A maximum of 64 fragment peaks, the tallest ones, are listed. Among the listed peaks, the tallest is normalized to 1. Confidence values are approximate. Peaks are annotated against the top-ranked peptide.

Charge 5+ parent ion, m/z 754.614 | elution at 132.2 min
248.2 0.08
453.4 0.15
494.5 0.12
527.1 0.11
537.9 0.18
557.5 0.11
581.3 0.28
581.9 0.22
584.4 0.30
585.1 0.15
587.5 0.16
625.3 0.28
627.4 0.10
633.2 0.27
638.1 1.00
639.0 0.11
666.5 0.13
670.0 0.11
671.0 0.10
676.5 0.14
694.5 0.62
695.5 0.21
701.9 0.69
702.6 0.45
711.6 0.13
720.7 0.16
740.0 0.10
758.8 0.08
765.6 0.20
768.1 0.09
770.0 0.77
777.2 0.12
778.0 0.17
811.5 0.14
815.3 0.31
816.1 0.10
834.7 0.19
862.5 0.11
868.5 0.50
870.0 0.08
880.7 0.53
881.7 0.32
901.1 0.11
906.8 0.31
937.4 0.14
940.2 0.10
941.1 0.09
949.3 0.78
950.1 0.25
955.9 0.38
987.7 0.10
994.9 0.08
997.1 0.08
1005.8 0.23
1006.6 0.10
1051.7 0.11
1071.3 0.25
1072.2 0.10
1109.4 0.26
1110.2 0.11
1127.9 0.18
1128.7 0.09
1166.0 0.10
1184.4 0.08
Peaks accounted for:
- y13++, 815.3
- y14++ +M, 880.7
- y15++ +I, 937.4
- y15+++, 625.3
- y16++ +D, 994.9
- y17++ +N, 1051.7
- y18++ +D, 1109.4
- y18+++, 740.0
- y19++ +L, 1166.0
- y22+++ +GNT, 868.5
- y23+++ +N[Deamidated], 906.8
- y24+++ +F, 955.9
- b3+ +[TMT6plex]-IIT, 557.5
- b4+ +H, 694.5
- b6++ +PN, 453.4
- b7++ +F, 527.1
- b8++ +N[Deamidated], 584.4
- b10++ +GN, 670.0
- b11++ +T, 720.7
- b12++ +L, 777.2
- b13++ +D, 834.7
- b15++ +ND, 949.3
- b16++ +I, 1005.8
- b17++ +M, 1071.3
- b18++ +L, 1127.9
- b19++ +I, 1184.4
- b4-H2O+, 676.5
- b4+ 13C, 695.5
Putative peptide: [TMT6plex]-IITHPNFN[Deamidated]GNTLDNDIMLIK[TMT6plex]LSSPATLNSR
Confidence: 80%
Also possible: [TMT6plex]-IITHPN[Deamidated]FNGNTLDNDIMLIK[TMT6plex]LSSPATLNSR, 15%
Too few site-determining ions to place the modification firmly.
From protein: Trypsin (P00761)
Location: 78-107
Measured neutral mass: 3768.034 Da

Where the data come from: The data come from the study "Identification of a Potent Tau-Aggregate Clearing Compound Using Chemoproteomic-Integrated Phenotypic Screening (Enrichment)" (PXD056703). The sample derives from Homo sapiens. Live SH-SY5Y cells treated with probe (5 µM) ± competitor (25 µM) 30 min; lysis, CuAAC click to biotin-azide, MeOH/CHCl3 precipitation, reduction/alkylation, streptavidin enrichment, on-bead trypsin digestion, TMT labelling, fractionation; Orbitrap Fusion Lumos. Experimental condition: strain: SH-SY5Y; material: cell lysate; extract: streptavidin enrichment of probe-labelled proteins. For digestion, trypsin was used. MS instrument: Orbitrap Fusion Lumos | fragmentation: CID. Fragment masses are of low resolution, good to about 0.5 m/z.